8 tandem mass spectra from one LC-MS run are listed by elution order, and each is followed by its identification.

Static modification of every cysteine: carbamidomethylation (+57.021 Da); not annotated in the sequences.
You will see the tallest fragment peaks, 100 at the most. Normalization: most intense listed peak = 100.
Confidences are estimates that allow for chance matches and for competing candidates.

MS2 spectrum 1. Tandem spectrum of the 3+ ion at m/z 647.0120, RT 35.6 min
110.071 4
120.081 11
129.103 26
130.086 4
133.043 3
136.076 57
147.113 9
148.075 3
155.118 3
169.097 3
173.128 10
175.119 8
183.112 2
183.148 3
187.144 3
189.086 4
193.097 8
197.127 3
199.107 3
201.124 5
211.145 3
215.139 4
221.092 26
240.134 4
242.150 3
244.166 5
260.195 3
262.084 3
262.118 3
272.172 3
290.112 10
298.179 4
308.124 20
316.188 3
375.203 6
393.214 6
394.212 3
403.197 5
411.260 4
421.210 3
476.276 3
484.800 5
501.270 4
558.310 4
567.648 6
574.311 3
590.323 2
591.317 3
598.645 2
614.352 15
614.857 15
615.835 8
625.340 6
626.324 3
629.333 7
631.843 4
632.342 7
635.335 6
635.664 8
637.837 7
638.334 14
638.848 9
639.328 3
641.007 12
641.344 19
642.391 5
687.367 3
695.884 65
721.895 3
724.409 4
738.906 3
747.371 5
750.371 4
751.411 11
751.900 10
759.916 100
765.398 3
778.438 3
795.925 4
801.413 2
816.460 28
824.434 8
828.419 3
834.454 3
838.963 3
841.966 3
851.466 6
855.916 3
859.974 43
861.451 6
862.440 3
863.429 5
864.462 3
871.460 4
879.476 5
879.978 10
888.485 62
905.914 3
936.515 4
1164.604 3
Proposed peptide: YGSIQYCVRAVLERPK
Posterior probability: 99%
Formula: C86H139N25O24S
Mass error: -0.2 ppm
Identified fragments: 129.10 (y1-H2O+), 130.09 (y1-NH3+), 133.04 (C(cam) immonium), 136.08 (Y immonium), 147.11 (y1+), 173.13 (internal SI-CO), 183.11 (internal SI-H2O), 193.10 (a2+), 201.12 (internal SI), 221.09 (b2+), 242.15 (internal IQ), 244.17 (y2+), 290.11 (b3-H2O+), 308.12 (b3+), 393.21 (a4+), 403.20 (b4-H2O+), 421.21 (b4+), 484.80 (y8++), 614.35 (y10++), 614.86 (y10++ isotope), 641.01 (precursor-H2O+++), 641.34 (precursor-NH3+++), 642.39 (y5+), 687.37 (y11-NH3++), 695.88 (y11++), 759.92 (y12++), 816.46 (y13++), 851.47 (y14-NH3++), 859.97 (y14++), 879.48 (y15-H2O++), 879.98 (y15-NH3++), 888.49 (y15++)

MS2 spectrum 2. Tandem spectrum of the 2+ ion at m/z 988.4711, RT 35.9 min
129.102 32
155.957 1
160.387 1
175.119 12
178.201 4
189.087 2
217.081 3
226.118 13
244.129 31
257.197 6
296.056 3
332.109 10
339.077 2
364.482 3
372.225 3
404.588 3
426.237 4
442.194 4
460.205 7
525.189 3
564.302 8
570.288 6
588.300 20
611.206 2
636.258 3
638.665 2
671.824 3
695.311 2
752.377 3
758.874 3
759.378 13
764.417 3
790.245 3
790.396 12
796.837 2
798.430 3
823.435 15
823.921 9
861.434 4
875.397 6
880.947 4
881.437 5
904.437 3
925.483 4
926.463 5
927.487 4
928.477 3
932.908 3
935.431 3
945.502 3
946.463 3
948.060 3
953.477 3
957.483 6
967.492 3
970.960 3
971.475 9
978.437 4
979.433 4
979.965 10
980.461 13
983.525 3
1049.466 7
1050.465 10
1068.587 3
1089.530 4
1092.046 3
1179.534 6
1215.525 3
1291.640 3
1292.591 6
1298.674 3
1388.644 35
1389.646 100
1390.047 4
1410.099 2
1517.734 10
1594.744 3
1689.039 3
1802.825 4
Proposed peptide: SEDKKPLEAGVWCWDR
Posterior probability: 99%
Formula: C87H130N24O27S
Mass error: +0.9 ppm
Identified fragments: 175.12 (y1+), 189.09 (a2+), 217.08 (b2+), 332.11 (b3+), 372.23 (internal DKK), 442.19 (b4-H2O+), 460.21 (b4+), 570.29 (b5-H2O+), 588.30 (b5+), 636.26 (y4+), 758.87 (y12++), 798.43 (b7+), 927.49 (b8+), 979.97 (precursor-NH3++), 980.46 (precursor-NH3++ isotope), 1049.47 (y8+), 1388.64 (y11+)

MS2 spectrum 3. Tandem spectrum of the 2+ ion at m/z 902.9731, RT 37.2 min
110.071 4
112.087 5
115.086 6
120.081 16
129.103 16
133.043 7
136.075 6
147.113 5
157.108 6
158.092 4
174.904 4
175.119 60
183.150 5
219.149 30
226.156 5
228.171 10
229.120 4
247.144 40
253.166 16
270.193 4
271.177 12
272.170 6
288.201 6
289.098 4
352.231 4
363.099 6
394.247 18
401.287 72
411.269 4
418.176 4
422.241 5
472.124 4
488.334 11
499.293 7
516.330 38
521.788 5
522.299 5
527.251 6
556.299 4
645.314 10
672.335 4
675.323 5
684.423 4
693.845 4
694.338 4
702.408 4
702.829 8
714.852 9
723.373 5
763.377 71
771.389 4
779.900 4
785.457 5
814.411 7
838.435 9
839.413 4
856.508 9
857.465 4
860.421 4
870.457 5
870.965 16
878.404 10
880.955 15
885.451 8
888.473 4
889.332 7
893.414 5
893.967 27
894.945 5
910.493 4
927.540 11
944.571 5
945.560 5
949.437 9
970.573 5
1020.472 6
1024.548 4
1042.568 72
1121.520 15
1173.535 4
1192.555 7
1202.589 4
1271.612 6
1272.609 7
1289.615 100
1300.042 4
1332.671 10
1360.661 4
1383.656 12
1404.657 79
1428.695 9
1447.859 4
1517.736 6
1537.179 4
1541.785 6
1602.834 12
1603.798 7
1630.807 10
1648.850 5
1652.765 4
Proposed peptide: FVIRPATAADCSDILR
Posterior probability: 99%
Formula: C78H129N23O24S
Mass error: +0.8 ppm
Identified fragments: 112.09 (R-NH3 immonium), 120.08 (F immonium), 133.04 (C(cam) immonium), 157.11 (y1-H2O+), 158.09 (y1-NH3+), 175.12 (y1+), 219.15 (a2+), 229.12 (internal DI), 247.14 (b2+), 270.19 (y2-H2O+), 271.18 (y2-NH3+), 288.20 (y2+), 363.10 (internal DCS), 401.29 (y3+), 488.33 (a4+), 499.29 (b4-NH3+), 516.33 (b4+), 521.79 (b10++), 645.31 (b12++), 684.42 (b6+), 702.83 (b13++), 714.85 (y13-NH3++), 723.37 (y13++), 763.38 (y6+), 771.39 (y14-NH3++), 779.90 (y14++), 785.46 (b7+), 856.51 (b8+), 878.40 (y7+), 893.97 (precursor-H2O++), 927.54 (b9+), 949.44 (y8+), 1020.47 (y9+), 1024.55 (b10-H2O+), 1042.57 (b10+), 1121.52 (y10+), 1192.56 (y11+), 1202.59 (b11+), 1271.61 (b12-H2O+), 1272.61 (b12-NH3+), 1289.62 (b12+), 1404.66 (b13+), 1428.70 (y13-NH3+), 1517.74 (b14+), 1541.79 (y14-NH3+), 1602.83 (a15+), 1630.81 (b15+)

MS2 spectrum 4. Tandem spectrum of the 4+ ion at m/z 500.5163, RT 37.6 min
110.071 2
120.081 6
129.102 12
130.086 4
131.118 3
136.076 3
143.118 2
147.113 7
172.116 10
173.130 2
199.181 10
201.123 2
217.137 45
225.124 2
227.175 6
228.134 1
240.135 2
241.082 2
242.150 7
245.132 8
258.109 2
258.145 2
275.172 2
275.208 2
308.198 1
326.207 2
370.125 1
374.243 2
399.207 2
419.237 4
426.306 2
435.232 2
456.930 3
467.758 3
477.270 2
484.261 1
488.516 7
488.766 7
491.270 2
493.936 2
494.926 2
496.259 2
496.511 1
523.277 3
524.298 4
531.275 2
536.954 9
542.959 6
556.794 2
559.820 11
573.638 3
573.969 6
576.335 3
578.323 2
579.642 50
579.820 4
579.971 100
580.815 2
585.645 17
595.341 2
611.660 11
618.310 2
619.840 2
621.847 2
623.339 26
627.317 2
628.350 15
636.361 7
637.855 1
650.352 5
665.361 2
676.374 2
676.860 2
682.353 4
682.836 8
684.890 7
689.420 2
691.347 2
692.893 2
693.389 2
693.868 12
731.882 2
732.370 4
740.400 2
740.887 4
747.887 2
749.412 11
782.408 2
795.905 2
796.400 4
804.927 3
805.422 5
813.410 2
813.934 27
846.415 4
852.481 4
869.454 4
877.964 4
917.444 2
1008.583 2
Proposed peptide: MLQEEIHAFRQLEVQK
Posterior probability: 99%
Formula: C88H143N25O26S
Mass error: +0.2 ppm
Identified fragments: 110.07 (H immonium), 120.08 (F immonium), 129.10 (y1-H2O+), 130.09 (y1-NH3+), 147.11 (y1+), 217.14 (a2+), 245.13 (b2+), 258.15 (y2-NH3+), 275.17 (y2+), 374.24 (y3+), 419.24 (y10+++), 456.93 (y11+++), 467.76 (y15++++), 496.26 (precursor-NH3++++), 496.51 (precursor-NH3++++ isotope), 524.30 (y8++), 542.96 (y13+++), 559.82 (y9++), 585.65 (y14+++), 619.84 (y10-NH3++), 623.34 (y15+++), 628.35 (y10++), 676.37 (y11-NH3++), 684.89 (y11++), 749.41 (y12++), 804.93 (y13-H2O++), 805.42 (y13-NH3++), 813.41 (b13++), 813.93 (y13++), 869.45 (y14-NH3++), 877.96 (y14++)

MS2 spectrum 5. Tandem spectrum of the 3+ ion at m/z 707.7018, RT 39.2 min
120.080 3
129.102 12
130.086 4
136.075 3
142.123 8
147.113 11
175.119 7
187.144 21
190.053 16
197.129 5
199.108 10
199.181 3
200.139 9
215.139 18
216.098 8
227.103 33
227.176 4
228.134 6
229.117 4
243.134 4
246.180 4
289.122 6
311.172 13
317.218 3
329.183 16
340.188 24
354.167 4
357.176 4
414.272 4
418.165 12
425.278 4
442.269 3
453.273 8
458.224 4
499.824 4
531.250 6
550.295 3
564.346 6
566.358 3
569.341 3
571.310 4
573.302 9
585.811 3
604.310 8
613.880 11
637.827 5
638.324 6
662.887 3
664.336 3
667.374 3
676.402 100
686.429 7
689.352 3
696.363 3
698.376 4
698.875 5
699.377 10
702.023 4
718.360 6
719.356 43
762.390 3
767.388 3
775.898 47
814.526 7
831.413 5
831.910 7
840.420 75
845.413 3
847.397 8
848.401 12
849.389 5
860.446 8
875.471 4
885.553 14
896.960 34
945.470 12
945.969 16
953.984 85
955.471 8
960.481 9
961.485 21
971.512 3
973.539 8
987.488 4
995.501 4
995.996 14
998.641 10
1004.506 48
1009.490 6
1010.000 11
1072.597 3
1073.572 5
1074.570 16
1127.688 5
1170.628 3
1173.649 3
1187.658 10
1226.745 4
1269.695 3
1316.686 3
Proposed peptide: ITNLEIYEWYHRNITR
Posterior probability: 99%
Formula: C97H145N27O27
Mass error: +1.5 ppm
Identified fragments: 136.08 (Y immonium), 175.12 (y1+), 187.14 (a2+), 197.13 (b2-H2O+), 200.14 (internal NL-CO), 215.14 (b2+), 216.10 (internal TN), 228.13 (internal NL), 243.13 (internal LE), 311.17 (b3-H2O+), 329.18 (b3+), 357.18 (internal NLE), 414.27 (a4+), 442.27 (b4+), 458.22 (internal TNLE), 571.31 (b5+), 573.30 (y8++), 637.83 (y9++), 638.32 (y9++ isotope), 667.37 (b6-NH3+), 702.02 (precursor-NH3+++), 719.36 (y10++), 767.39 (y11-NH3++), 775.90 (y11++), 831.41 (y12-H2O++), 831.91 (y12-NH3++), 840.42 (y12++), 896.96 (y13++), 945.47 (y14-NH3++), 945.97 (y14-NH3++ isotope), 953.98 (y14++), 995.50 (y15-H2O++), 996.00 (y15-NH3++), 1004.51 (y15++)

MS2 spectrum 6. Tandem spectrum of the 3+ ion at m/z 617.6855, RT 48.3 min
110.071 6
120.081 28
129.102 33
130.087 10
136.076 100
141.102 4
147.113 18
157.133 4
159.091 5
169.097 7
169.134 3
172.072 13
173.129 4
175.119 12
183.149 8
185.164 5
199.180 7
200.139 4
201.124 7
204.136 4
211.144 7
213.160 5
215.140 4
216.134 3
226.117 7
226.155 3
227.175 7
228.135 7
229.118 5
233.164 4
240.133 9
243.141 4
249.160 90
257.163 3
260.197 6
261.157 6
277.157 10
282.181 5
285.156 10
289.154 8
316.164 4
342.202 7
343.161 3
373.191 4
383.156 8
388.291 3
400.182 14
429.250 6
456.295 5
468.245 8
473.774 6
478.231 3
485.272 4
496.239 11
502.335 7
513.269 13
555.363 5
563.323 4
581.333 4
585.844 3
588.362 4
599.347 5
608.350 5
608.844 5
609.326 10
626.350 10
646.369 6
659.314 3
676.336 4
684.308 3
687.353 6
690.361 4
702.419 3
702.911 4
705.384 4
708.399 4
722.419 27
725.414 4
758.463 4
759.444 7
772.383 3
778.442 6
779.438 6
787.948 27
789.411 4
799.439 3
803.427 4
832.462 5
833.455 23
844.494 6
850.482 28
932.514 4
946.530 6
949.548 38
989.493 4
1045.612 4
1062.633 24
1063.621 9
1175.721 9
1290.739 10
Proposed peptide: YIGNLDLLVQGYNKLK
Posterior probability: 99%
Formula: C86H139N21O24
Mass error: +2.4 ppm
Identified fragments: 129.10 (y1-H2O+), 130.09 (y1-NH3+), 136.08 (Y immonium), 147.11 (y1+), 172.07 (internal GN), 185.16 (internal LV-CO), 199.18 (internal LL-CO), 200.14 (internal NL-CO), 201.12 (internal LD-CO), 213.16 (internal LV), 227.18 (internal LL), 228.14 (internal NL), 229.12 (internal LD), 249.16 (a2+), 260.20 (y2+), 277.16 (b2+), 285.16 (internal IGN), 316.16 (b3-H2O+), 342.20 (internal LDL), 343.16 (internal NLD), 388.29 (y3+), 400.18 (internal GNLD), 502.34 (y4+), 588.36 (y10++), 659.31 (b6-NH3+), 676.34 (b6+), 702.42 (y12++), 705.38 (y6-NH3+), 722.42 (y6+), 759.44 (y13++), 772.38 (b7-NH3+), 779.44 (y14-NH3++), 787.95 (y14++), 789.41 (b7+), 833.46 (y7-NH3+), 844.49 (y15++), 850.48 (y7+), 932.51 (y8-NH3+), 949.55 (y8+), 1045.61 (y9-NH3+), 1062.63 (y9+), 1175.72 (y10+), 1290.74 (y11+)

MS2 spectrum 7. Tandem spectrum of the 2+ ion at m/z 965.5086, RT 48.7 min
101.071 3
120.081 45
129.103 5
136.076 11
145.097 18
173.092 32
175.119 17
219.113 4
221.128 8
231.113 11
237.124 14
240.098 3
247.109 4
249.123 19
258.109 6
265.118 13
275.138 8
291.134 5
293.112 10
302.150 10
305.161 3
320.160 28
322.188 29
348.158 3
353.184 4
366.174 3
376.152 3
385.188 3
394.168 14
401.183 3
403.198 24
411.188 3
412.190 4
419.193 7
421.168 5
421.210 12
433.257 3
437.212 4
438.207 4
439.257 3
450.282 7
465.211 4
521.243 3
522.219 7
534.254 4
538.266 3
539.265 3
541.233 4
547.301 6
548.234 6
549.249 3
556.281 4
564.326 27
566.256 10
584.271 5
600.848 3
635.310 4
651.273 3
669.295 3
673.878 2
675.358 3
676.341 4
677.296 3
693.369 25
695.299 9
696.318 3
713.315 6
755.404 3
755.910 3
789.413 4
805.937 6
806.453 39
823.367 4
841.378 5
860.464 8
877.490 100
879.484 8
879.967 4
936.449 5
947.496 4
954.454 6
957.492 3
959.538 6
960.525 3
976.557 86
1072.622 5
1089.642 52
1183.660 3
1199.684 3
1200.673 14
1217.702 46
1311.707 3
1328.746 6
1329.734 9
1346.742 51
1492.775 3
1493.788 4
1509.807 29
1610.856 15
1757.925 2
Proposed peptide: TAFTYEQLVALENKFR
Posterior probability: 99%
Formula: C89H136N22O26
Mass error: +1.6 ppm
Identified fragments: 101.07 (Q immonium), 120.08 (F immonium), 136.08 (Y immonium), 145.10 (a2+), 173.09 (b2+), 175.12 (y1+), 219.11 (internal AF), 221.13 (internal FT-CO), 231.11 (internal FT-H2O), 237.12 (internal TY-CO), 240.10 (internal EQ-H2O), 247.11 (internal TY-H2O), 249.12 (internal FT), 258.11 (internal EQ), 265.12 (internal TY), 293.11 (internal YE), 302.15 (b3-H2O+), 305.16 (y2-NH3+), 320.16 (b3+), 322.19 (y2+), 403.20 (b4-H2O+), 412.19 (internal FTY), 421.21 (b4+), 433.26 (y3-NH3+), 450.28 (y3+), 522.22 (internal TYEQ), 534.25 (internal YEQL), 541.23 (internal FTYE), 547.30 (y4-NH3+), 556.28 (a5+), 564.33 (y4+), 566.26 (b5-H2O+), 584.27 (b5+), 673.88 (y11++), 675.36 (y5-H2O+), 676.34 (y5-NH3+), 693.37 (y5+), 695.30 (b6-H2O+), 713.32 (b6+), 755.40 (y12++), 755.91 (y12++ isotope), 805.94 (y13++), 806.45 (y6+), 823.37 (b7-H2O+), 841.38 (b7+), 860.46 (y7-NH3+), 877.49 (y7+), 936.45 (b8-H2O+), 954.45 (b8+), 959.54 (y8-NH3+), 976.56 (y8+), 1072.62 (y9-NH3+), 1089.64 (y9+), 1199.68 (y10-H2O+), 1200.67 (y10-NH3+), 1217.70 (y10+), 1346.74 (y11+), 1492.78 (y12-NH3+), 1493.79 (y12-NH3+ isotope), 1509.81 (y12+), 1610.86 (y13+), 1757.93 (y14+)

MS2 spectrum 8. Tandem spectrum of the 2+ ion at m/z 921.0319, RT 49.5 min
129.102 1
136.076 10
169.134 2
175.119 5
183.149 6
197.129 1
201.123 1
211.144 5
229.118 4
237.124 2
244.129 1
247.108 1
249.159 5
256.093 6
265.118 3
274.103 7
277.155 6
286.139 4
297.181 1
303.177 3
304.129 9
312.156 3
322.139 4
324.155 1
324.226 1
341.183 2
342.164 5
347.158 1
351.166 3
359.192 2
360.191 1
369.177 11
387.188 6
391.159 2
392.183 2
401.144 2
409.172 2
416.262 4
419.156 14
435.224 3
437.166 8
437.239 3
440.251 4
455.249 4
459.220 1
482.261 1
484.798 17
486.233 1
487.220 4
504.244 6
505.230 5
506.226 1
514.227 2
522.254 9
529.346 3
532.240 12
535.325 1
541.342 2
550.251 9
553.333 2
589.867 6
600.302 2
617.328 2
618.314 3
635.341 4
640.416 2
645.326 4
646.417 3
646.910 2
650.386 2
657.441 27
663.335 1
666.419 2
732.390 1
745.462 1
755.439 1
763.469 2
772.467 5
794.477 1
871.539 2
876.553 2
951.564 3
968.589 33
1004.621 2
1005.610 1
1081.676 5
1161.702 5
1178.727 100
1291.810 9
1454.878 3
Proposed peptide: LDGTYLPLPVDKIIQR
Posterior probability: 99%
Formula: C85H141N21O24
Mass error: +1.9 ppm
Identified fragments: 136.08 (Y immonium), 169.13 (internal PV-CO), 175.12 (y1+), 183.15 (internal LP-CO), 197.13 (internal PV), 201.12 (a2+), 211.14 (internal LP), 229.12 (b2+), 237.12 (internal TY-CO), 244.13 (internal DK), 247.11 (internal TY-H2O), 249.16 (internal YL-CO), 256.09 (internal DGT-H2O), 265.12 (internal TY), 274.10 (internal DGT), 277.16 (internal YL), 286.14 (b3+), 303.18 (y2+), 304.13 (internal GTY-H2O), 312.16 (internal PVD), 322.14 (internal GTY), 324.23 (internal LPL), 359.19 (a4+), 369.18 (b4-H2O+), 387.19 (b4+), 416.26 (y3+), 435.22 (internal GTYL), 437.17 (internal DGTY), 440.25 (internal PVDK), 484.80 (y8++), 522.25 (a5+), 529.35 (y4+), 532.24 (b5-H2O+), 541.34 (y9++), 550.25 (b5+), 553.33 (internal PVDKI), 589.87 (y10++), 635.34 (a6+), 640.42 (y5-NH3+), 645.33 (b6-H2O+), 650.39 (internal PLPVDK), 657.44 (y5+), 663.34 (b6+), 666.42 (internal PVDKII), 755.44 (y6-NH3+), 772.47 (y6+), 871.54 (y7+), 951.56 (y8-NH3+), 968.59 (y8+), 1081.68 (y9+), 1161.70 (y10-NH3+), 1178.73 (y10+), 1291.81 (y11+), 1454.88 (y12+)

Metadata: Experimental condition: run type: standard. Tandem mass spectra were obtained by HCD. Origin: chemical peptide synthesis.